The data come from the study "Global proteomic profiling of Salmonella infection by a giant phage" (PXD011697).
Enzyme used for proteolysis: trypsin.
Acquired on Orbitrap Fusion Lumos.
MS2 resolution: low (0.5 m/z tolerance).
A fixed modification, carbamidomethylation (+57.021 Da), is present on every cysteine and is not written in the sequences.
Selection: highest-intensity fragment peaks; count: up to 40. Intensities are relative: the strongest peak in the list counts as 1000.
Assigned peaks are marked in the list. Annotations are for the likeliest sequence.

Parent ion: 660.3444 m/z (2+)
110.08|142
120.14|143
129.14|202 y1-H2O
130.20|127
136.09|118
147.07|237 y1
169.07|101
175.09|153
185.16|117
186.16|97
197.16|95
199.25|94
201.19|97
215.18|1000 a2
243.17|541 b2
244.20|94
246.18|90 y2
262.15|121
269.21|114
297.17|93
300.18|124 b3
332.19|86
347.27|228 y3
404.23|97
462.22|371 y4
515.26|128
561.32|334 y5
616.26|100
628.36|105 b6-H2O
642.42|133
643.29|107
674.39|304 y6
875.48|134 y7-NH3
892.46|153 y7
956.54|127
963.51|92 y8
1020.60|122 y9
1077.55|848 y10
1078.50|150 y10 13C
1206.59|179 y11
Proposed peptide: IEGGAW(+31.99)LVDTVK (0.90)
PTMs: dioxidation on W6
Theoretical neutral mass: 1318.6769 Da
Precursor mass error: -2.0 ppm
Cleavages seen: 11 of 11
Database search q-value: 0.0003